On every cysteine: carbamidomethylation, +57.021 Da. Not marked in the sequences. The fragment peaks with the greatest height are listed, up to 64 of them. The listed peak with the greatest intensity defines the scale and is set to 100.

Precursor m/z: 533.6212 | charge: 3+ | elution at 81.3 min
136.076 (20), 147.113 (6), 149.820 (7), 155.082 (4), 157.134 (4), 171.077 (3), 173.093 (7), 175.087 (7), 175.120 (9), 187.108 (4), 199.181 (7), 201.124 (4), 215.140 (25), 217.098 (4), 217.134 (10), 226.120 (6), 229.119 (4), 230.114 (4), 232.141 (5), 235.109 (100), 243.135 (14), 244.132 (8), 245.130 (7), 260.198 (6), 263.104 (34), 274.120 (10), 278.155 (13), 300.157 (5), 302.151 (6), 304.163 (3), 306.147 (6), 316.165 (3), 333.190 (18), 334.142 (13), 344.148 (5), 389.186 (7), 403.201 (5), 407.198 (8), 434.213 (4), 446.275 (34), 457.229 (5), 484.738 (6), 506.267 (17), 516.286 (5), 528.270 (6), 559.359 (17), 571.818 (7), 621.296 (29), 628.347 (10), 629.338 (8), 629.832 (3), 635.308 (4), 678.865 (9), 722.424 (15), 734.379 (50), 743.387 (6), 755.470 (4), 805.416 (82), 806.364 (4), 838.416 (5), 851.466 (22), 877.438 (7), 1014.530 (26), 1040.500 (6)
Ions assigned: 734.379 (y12-H2O(2+)), 446.275 (y4), 1014.530 (y8), 215.140 (a2), 851.466 (y7), 136.076 (imm(Y)), 333.190 (y3), 559.359 (y5), 506.267 (int. VN(+0.98)KY), 722.424 (y6), 243.135 (b2), 175.120 (y1), 678.865 (y11(2+)), 407.198 (int. N(+0.98)KY), 571.818 (y9(2+)), 877.438 (b7), 1040.500 (b8), 743.387 (y12(2+)), 344.148 (int. EVN(+0.98)), 232.141 (y2), 457.229 (b4), 316.165 (y3-NH3)
Hits:
- LEVN(+0.98)KYQ(+0.98)YLLTGR (almost certain, 99%)
Molecular formula: C73H115N17O23
Precursor mass error: +4.1 ppm
Explained intensity: 41%
From protein: Metalloproteinase inhibitor 3 (TIMP3, P35625)
Protein's organism: Homo sapiens
Residues whose order the peaks leave open: V3-N4

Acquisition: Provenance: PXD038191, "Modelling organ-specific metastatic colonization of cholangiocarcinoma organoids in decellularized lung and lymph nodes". Species: Homo sapiens. Conditions of this sample: material: decellularized lung tissue. The peptides come from proteins digested with trypsin. The mass spectrometer used was Orbitrap Fusion Lumos, with HCD as the fragmentation method.